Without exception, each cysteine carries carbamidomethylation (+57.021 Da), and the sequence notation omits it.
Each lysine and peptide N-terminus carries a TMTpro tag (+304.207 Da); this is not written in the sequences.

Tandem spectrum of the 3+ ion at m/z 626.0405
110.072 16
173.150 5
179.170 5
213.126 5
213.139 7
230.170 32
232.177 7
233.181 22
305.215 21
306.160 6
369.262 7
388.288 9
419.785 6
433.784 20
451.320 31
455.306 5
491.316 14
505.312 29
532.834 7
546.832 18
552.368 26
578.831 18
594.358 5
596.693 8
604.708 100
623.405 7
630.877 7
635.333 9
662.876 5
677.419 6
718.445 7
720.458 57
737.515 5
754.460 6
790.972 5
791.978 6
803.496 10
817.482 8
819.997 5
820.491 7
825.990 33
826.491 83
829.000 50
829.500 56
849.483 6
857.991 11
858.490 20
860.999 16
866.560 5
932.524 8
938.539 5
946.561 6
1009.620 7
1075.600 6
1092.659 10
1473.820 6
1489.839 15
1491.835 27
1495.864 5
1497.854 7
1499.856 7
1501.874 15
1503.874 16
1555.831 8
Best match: KEE[Methyl]M[Oxidation]PATK (prob. 0.90)
Molecular formula: C64[13C]21H145N13[15N]6O24S
Monoisotopic mass: 1875.0957 Da
Cleavages seen: 7 of 7
Taxon: Homo sapiens
Observed mass: 1875.100 Da
Residues whose order the peaks leave open: none
What each peak is: y1 451.320, y2 552.368, y3 623.405, y4 720.458, b1 737.515, b1^2 369.262, b2 866.560, b2^2 433.784, b3 1009.620, b3^2 505.312, b4^2 578.831, b6^2 662.876, y5-CH4SO 803.496, y5-H2O 849.483, y7-CH4SO 1075.600, b4-CH4SO 1092.659, parent-CH4SO^3 604.708, tag ion 305.215

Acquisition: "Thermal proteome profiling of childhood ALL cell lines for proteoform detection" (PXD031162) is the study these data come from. The sample comes from Homo sapiens. The sample: material: cells; health: childhood B cell precursor acute lymphoblastic leukemia; extract: soluble protein after heat treatment; fraction: 55. The digest was prepared with trypsin. Mass spectrometer Q Exactive HF, fragmentation HCD.